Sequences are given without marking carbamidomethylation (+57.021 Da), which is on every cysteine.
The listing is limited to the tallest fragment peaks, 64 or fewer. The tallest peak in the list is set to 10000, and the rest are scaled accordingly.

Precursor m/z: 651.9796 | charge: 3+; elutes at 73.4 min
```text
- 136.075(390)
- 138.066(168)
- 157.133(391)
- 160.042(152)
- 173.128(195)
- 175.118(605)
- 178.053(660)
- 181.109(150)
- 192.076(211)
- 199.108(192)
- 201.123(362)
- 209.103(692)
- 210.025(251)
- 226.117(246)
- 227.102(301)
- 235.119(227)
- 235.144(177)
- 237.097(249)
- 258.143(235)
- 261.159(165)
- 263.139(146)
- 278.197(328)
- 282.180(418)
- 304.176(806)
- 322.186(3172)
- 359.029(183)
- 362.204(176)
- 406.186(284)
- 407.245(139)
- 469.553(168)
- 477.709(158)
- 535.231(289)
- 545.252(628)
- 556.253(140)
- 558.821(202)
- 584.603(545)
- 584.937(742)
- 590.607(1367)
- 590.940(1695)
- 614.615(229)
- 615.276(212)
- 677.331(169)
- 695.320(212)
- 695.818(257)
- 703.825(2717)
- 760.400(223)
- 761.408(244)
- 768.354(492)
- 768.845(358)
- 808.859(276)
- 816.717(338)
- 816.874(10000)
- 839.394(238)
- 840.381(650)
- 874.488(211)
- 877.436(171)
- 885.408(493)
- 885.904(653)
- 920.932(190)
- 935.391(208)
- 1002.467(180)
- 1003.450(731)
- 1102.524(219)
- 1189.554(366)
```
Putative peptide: IAHPEPAFREAAEEACR
Probability correct: 0.99
Formula: C83H128N26O27S
Calculated mass: 1952.9163 Da
Mass error: +0.3 ppm
Bonds covered: 9 of 16
Protein match: Mitochondrial intermediate peptidase (MIPEP, Q99797)
Taxon: Homo sapiens
Annotation: a2 at 157.133; y1 at 175.118; AH-28 internal at 181.109; PE-28 internal at 199.108; AH internal at 209.103; PE internal at 227.102; HP internal at 235.119; b3-18 at 304.176; b3 at 322.186; y3 at 406.186; y4 at 535.231; y15^3 at 590.607; y15^3+i at 590.940; y12-17^2 at 695.320; y12-17^2+i at 695.818; y12^2 at 703.825; y13^2 at 768.354; y14^2 at 816.874; y15^2 at 885.408; y15^2+i at 885.904; y16^2 at 920.932; y8 at 935.391

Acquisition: The study's record names Homo sapiens and Mus musculus. The peptides result from digestion with trypsin. These spectra were measured on Q Exactive.